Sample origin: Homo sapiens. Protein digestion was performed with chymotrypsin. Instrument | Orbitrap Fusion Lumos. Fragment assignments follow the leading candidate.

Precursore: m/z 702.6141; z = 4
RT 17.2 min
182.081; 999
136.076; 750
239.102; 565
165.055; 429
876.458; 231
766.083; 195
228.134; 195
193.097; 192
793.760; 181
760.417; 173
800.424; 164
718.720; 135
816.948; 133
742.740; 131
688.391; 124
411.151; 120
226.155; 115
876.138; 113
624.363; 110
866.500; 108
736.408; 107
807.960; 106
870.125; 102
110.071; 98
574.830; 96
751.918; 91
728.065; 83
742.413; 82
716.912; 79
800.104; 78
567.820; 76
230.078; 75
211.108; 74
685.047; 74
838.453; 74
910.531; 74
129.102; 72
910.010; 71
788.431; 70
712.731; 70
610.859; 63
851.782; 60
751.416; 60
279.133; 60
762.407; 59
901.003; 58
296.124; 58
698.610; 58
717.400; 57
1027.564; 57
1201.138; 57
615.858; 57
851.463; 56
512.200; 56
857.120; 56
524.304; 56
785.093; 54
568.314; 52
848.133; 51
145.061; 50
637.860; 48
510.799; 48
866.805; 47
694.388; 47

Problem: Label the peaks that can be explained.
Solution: 110.071 immonium H, 136.076 immonium Y, 145.061 int GS, 182.081 y1, 211.108 b2-NH3, 226.155 int PK, 228.134 b2, 230.078 int N(deam)GG, 239.102 y2, 296.124 y3, 411.151 y4, 512.200 y5, 524.304 b9^2, 567.820 b10^2, 615.858 b11-NH3^2, 624.363 b11^2, 685.047 b19^3, 688.391 b12^2, 716.912 b13^2, 718.720 b20^3, 742.413 b21^3, 751.416 b14-H2O^2, 751.918 b14-H2O^2+i, 760.417 b14^2, 766.083 b22^3, 807.960 b15-H2O^2, 816.948 b15^2, 857.120 b25^3, 866.500 b16^2, 876.138 b26^3, 901.003 b17-H2O^2, 910.010 b17^2, 910.531 b8

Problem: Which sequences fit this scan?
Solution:
1. INPKKESIHSIQGSIVSPHTAATN(deam)GGY, probability 0.98

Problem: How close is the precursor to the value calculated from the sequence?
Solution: Error in ppm: +0.8 (calculated m/z 702.6135).